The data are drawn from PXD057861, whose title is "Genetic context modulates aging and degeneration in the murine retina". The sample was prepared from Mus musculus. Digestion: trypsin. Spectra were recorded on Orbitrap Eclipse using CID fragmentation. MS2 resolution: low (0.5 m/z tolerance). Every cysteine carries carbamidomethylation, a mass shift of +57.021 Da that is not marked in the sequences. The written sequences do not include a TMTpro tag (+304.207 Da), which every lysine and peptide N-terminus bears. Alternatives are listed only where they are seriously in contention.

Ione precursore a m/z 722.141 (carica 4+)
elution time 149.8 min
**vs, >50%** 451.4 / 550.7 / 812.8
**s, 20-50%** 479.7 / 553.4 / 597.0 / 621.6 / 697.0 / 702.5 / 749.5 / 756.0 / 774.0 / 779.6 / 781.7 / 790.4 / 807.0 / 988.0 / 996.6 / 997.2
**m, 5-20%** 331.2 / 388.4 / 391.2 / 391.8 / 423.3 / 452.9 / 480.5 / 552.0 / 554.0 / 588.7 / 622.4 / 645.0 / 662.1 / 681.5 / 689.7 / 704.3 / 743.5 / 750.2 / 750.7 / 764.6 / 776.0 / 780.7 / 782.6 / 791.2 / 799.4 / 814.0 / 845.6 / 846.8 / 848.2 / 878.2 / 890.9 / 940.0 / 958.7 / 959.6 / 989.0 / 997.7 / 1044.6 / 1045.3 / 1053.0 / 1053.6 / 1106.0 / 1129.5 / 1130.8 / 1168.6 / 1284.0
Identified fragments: y1 +K (451.4), y2 +V (550.7), y3 +A (621.6), y4 +C (781.7), y11^2+ (790.4), b5 (845.6), b6 +L (958.7), b7 +F (1106.0), b8^2+ +S (597.0), b10^2+ +NP (702.5), b15^2+ (996.6), b18^2+ +ICA (1168.6), y4-NH3 (764.6), y3 M+1 (622.4), y4 M+1 (782.6), b6 M+1 (959.6)
Peptide candidates:
* ELLNALFSNPMDDNLICAVK: fairly high
Modifications: only the fixed ones | Formula: C115[13C]14H211N27[15N]4O38S2 | Monoisotopic mass: 2884.5324 Da | Matched intensity: 38% | Bonds covered: 11 of 19 | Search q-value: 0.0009 | Residues whose order the peaks leave open: E1-A5, M11-L15